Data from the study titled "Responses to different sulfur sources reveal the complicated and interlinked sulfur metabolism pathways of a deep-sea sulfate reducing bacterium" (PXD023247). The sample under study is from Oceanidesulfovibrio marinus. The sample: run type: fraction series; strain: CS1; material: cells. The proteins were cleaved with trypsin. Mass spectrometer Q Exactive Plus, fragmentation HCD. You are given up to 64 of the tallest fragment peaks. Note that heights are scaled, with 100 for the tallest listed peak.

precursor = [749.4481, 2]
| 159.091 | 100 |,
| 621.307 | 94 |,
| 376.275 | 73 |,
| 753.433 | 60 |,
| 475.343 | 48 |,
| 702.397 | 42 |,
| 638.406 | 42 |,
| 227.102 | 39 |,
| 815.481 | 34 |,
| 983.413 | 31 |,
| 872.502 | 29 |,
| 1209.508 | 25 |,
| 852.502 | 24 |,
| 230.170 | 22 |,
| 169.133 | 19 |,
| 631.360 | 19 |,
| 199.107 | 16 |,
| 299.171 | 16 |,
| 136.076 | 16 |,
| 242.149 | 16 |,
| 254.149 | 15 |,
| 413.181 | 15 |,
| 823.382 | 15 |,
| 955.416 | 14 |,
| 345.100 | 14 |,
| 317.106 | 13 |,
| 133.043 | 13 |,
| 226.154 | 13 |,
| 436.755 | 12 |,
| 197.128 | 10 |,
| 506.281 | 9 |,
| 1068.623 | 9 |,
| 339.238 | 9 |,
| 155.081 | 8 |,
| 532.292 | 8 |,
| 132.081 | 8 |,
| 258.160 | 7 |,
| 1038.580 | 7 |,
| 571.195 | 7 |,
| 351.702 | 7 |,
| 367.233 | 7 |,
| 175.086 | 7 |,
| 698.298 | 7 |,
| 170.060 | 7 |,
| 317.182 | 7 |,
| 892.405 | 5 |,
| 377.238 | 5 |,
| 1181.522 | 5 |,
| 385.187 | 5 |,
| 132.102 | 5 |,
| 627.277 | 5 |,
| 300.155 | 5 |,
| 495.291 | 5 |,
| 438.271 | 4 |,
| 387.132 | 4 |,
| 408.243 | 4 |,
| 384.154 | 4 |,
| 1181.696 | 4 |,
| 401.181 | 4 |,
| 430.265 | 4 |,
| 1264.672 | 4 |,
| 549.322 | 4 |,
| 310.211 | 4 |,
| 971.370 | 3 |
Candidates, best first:
* (+229.16)-SSGAVAIGPVLQGL (prob. 99%)
PTMs: a TMT 6/10/11-plex tag on the N-terminus; Residues the ladder does not order: S1-A4, P9-V10, Q12-G13
Labelled peaks:
132.10	y1
317.18	y3
430.27	y4
532.29	b4
631.36	b5
702.40	b6
815.48	b7
872.50	b8
1068.62	b10
299.17	y3-H2O
300.16	y3-NH3
230.17	cleaved tag